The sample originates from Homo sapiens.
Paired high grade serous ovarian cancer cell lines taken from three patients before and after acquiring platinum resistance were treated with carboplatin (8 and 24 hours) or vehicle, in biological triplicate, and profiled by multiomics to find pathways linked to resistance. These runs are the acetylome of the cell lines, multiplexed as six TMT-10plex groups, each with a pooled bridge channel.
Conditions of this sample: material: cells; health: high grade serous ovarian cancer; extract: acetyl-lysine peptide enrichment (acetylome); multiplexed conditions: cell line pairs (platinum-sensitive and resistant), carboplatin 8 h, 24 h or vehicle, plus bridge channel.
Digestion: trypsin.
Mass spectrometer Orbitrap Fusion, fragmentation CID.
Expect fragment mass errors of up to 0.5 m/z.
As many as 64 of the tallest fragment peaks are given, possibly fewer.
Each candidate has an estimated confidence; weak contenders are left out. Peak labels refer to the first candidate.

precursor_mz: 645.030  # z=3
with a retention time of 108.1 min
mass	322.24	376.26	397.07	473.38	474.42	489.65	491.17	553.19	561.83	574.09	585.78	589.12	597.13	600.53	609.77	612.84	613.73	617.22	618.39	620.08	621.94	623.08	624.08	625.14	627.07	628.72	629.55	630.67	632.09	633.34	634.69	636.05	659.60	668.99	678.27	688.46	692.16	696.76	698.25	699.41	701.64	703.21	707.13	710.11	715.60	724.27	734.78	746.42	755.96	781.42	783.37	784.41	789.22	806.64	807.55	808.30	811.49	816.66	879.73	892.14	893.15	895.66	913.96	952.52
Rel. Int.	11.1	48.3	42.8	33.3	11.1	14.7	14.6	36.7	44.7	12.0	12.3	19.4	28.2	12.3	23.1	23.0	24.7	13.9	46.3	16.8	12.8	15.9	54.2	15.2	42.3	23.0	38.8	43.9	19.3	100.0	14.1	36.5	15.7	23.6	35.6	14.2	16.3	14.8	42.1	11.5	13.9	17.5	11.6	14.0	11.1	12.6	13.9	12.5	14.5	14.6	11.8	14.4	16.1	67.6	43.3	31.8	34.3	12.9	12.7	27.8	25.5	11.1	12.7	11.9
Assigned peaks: y(2) 322.24, y(5) 597.13, y(6) 698.25, y(7) 811.49, y(8) 2+ 491.17, y(11) 2+ 633.34, y(13) 2+ 746.42, b(5) 781.42, b(6) 895.66, b(7) 952.52, b(8) 2+ 561.83, b(9) 2+ 618.39, b(10) 2+ 668.99, b(13) 2+ 806.64, y(6) isotope 699.41
First choice: [TMT6plex]-VIPELNGK[Acetyl]LTGM[Oxidation]AFR
Estimated confidence: high, 99%
PTMs: a TMT 6/10/11-plex tag on the N-terminus, acetylation on K8 and oxidation on M12 | Monoisotopic mass: 1932.0706 Da | Bond coverage: 9 of 14